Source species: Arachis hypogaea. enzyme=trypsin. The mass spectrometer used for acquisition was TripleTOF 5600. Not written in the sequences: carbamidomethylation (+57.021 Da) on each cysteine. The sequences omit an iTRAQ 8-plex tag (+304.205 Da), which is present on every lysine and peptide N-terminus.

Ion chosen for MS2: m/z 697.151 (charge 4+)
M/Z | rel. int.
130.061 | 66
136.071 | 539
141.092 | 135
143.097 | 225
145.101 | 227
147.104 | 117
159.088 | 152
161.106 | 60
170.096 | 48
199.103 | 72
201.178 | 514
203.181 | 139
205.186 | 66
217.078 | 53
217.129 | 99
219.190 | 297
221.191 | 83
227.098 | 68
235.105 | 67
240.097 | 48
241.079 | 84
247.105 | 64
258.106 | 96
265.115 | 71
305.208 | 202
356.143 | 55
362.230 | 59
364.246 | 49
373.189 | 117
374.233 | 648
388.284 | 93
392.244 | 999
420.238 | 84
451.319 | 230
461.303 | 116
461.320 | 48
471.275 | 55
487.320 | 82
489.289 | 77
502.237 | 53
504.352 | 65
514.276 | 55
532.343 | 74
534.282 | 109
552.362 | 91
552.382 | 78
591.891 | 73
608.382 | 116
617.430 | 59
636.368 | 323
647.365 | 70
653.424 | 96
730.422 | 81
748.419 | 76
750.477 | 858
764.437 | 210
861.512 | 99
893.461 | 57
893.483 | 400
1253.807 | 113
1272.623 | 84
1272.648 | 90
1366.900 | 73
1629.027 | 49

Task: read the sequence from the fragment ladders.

The precursor sits at m/z 697.151 with charge 4+, so the neutral mass is 2784.575 Da.

y series, C-terminal residue first, counted from water plus a proton (19.018):
y1 451.319: +432.301 = K(+304.21)
y2 552.362: +101.043 = T
y3 653.424: +101.062 = T
y4 750.477: +97.053 = P
y6 1253.807: +503.330 = tentatively A + K(+304.21), order unknown
y7 1366.900: +113.093 = L/I
Going from the last y ion to the whole peptide (MH+): 1418.68 = an unassigned stretch

b ladder, starting at 1.007 for a proton, read from the N-terminus:
b1 392.244: +391.237 = S with the terminal +304.21
b2 489.289: +97.045 = P
b3 636.368: +147.079 = F
b4 764.437: +128.069 = Q
b5 893.461: +129.024 = E

Given the precursor mass, the b ion at 893.461 and the y ion at 1366.900 break bonds that are 526.23 apart: an unassigned stretch

Partial sequence: SPFQE[526.23 Da]L[503.330 Da]PTTK. L = Leu or Ile.

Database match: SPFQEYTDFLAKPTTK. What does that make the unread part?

YTDF accounts for the 526.23 gap (calc. 526.206).
AK[iTRAQ8plex] accounts for the 503.330 gap (calc. 503.337).
The whole peptide comes to 2784.547 Da, against 2784.575 measured.

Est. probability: 99%
Ion assignments: 451.319 = y1, 552.362 = y2, 653.424 = y3, 750.477 = y4, 591.891 = y5^2+, 1253.807 = y6, 1366.900 = y7, 392.244 = b1, 489.289 = b2, 636.368 = b3, 764.437 = b4, 893.461 = b5, 1272.623 = b8, 364.246 = a1, 461.303 = a2, 608.382 = a3, 373.189 = PFQ internal, 617.430 = LAK internal